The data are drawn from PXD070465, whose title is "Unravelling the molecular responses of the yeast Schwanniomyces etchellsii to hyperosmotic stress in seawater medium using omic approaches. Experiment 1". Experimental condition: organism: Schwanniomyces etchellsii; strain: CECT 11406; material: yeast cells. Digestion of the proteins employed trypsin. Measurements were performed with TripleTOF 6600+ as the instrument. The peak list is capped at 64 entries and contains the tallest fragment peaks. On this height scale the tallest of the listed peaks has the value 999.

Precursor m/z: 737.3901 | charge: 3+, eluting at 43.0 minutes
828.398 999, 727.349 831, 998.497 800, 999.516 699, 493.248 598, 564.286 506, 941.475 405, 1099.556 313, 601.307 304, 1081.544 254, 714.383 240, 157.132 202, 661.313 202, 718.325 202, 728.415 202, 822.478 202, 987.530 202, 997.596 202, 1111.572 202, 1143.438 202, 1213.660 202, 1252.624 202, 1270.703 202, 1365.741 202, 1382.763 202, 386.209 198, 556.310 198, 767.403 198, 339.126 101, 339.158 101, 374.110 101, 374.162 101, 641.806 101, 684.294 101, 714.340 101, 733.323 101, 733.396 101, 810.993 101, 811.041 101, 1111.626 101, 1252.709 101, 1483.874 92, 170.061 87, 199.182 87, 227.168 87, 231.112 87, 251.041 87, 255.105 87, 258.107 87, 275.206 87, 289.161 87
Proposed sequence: SAGSALNIASNLLGLTYAGFGGR [good, 90%]
Monoisotopic mass: 2209.1491 Da | Error: -0.3 ppm | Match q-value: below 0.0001 | Residues whose order the peaks leave open: S1-A5, L6-I8, A9-L12, G19-F20, G21-R23
Fragment assignments: y8 828.398, y7 727.349, y10 998.497, y5 493.248, y6 564.286, y9 941.475, b12 1099.556, b12-H2O 1081.544, b8 714.383, y11 1111.572, b14-NH3 1252.624, b15-NH3 1365.741, b15 1382.763, b9-H2O 767.403, b5 374.162, y3 289.161